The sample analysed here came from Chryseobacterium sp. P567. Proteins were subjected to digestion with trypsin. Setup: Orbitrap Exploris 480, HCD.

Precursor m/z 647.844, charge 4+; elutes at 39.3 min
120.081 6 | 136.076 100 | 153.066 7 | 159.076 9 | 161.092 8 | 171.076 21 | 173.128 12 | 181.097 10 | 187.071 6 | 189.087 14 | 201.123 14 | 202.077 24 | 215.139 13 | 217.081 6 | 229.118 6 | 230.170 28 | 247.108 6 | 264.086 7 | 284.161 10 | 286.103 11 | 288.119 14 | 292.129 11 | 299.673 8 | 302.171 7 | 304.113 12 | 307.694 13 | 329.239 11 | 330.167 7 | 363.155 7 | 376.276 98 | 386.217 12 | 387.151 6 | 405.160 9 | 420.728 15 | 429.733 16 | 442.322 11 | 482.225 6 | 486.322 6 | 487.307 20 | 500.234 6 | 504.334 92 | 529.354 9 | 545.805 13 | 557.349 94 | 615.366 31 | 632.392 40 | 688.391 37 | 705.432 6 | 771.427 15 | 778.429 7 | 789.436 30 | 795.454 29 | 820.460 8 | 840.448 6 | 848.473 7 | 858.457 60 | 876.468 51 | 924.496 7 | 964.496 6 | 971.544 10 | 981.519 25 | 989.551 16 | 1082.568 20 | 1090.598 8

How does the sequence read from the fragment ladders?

From precursor m/z 647.844 and charge 4+, the neutral mass comes to 2587.347 Da.

With water plus a proton (19.018) as the starting point, the y ladder from the C-terminus reads:
y1 376.276: +357.258 = K(+229.16)
y2 504.334: +128.058 = Q
y3 632.392: +128.058 = Q
y4 795.454: +163.062 = Y
y5 924.496: +129.042 = E
y6 981.519: +57.023 = G
y7 1082.568: +101.049 = T
Final y -> MH+: 1505.79 = residues left unassigned

b ladder, starting at 1.007 for a proton, read from the N-terminus:
b1 329.239: +328.232 = V with the terminal +229.16
b2 442.322: +113.083 = L/I
b3 557.349: +115.027 = D
b4 688.391: +131.042 = M
b5 789.436: +101.045 = T
b? 1090.598: +301.162 = residues left unassigned

The complement of y 1082.568 lies 416.20 from b 1090.598: residues left unassigned

Reading, N- to C-terminus: (+229.16)-VLDMT(301.162 Da)(416.20 Da)TGEYQQK(+229.16) (unresolved stretches are given as masses). Read L as L or I.

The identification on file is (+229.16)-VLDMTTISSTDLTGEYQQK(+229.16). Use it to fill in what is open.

301.162 = TIS (calculated 301.164)
416.20 = STDL (calculated 416.191)
Peptide mass: 2587.346 Da (calculated).

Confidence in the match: confident
Ion assignments: 136.076: immonium Y, 159.076: int. TG, 161.092: int. ST-CO, 171.076: int. ST-H2O, 173.128: int. IS-CO, 187.071: int. GE, 189.087: int. ST, 201.123: int. IS, 215.139: int. TI, 217.081: int. TD, 229.118: int. LD, 230.170: tag ion, 284.161: int. TIS-H2O, 286.103: int. STD-H2O, 288.119: int. TGE, 292.129: int. YQ, 302.171: int. TIS, 304.113: int. STD, 329.239: b1, 330.167: int. TDL, 376.276: y1, 442.322: b2, 486.322: y2-H2O, 487.307: y2-NH3, 504.334: y2, 529.354: a3, 557.349: b3, 615.366: y3-NH3, 632.392: y3, 688.391: b4, 771.427: b5-H2O, 778.429: y4-NH3, 789.436: b5, 795.454: y4, 924.496: y5, 964.496: y6-NH3, 981.519: y6, 1082.568: y7, 1090.598: b8